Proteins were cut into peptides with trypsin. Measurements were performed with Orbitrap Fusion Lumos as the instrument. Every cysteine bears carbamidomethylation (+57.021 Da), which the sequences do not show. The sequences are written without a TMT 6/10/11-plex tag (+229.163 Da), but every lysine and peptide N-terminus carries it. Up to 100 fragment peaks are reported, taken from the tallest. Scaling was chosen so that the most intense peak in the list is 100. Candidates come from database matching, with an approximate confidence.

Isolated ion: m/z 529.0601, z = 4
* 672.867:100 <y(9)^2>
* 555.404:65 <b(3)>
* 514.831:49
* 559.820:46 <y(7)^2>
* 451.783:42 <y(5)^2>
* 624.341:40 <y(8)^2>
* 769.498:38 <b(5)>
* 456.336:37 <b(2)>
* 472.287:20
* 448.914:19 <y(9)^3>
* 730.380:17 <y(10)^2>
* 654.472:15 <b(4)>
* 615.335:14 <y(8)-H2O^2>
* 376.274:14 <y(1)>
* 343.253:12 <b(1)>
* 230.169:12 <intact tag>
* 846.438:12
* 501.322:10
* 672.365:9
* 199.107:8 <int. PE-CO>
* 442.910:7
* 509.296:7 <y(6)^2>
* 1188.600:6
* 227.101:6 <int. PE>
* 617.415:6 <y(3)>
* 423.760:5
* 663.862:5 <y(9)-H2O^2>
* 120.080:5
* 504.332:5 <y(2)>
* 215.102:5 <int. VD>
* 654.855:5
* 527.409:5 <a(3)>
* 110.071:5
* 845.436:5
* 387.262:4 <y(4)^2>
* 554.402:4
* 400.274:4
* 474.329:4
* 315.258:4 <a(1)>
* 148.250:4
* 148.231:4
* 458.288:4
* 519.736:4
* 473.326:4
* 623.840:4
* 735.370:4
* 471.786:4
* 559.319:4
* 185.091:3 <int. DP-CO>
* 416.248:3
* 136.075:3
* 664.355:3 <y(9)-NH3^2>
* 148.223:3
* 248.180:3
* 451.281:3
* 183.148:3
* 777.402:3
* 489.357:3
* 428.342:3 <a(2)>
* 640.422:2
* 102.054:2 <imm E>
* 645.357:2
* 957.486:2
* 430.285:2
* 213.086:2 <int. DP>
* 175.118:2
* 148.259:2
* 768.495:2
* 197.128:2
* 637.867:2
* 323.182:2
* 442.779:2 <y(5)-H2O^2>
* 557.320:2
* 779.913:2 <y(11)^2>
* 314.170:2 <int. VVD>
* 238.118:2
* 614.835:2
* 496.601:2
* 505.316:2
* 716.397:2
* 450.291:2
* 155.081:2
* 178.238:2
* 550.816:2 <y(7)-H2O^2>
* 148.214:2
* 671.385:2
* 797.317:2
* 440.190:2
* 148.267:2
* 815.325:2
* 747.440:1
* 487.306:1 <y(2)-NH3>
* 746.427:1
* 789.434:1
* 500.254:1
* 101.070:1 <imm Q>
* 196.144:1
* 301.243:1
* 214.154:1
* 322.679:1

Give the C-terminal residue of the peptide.
Lysine, written K.

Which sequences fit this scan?
LLVVDPETDERLQK - 0.99

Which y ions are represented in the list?
y1, y2, y3, y4, y5, y6, y7, y8, y9, y10 and y11.

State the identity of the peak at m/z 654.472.
The ion at m/z 654.472 is b(4), corresponding to the first 4 residues (LLVV), charge 1+.

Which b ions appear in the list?
b1, b2, b3, b4 and b5.